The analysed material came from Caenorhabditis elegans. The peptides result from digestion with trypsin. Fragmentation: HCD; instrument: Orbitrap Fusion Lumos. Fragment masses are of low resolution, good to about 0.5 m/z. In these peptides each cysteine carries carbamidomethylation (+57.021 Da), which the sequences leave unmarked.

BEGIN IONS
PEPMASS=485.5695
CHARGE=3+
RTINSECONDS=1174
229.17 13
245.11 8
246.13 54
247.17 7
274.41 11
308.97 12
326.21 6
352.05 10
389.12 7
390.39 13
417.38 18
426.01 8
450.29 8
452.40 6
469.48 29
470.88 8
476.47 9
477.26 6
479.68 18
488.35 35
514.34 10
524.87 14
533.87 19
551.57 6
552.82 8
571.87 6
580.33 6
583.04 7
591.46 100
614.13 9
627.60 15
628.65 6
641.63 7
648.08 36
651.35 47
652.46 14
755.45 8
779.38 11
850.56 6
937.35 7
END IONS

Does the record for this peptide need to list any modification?
No reportable modification.

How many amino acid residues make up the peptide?
Residues: 12.

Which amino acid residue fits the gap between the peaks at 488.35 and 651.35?
Observed 163.00, residue mass 163.06, matched to tyrosine (Y).

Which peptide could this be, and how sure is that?
CLDESAKYALER (high, 99%)

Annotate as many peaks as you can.
591.46,y10++
246.13,a2
651.35,y5
648.08,y11++
488.35,y4
469.48,y8++
533.87,y9++
417.38,y3
479.68,precursor-H2O+++
524.87,y9-H2O++
652.46,y5 13C
390.39,y6++
274.41,b2
779.38,y6
426.01,y7++
389.12,b3
850.56,y7
326.21,y5++

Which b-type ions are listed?
b2 and b3.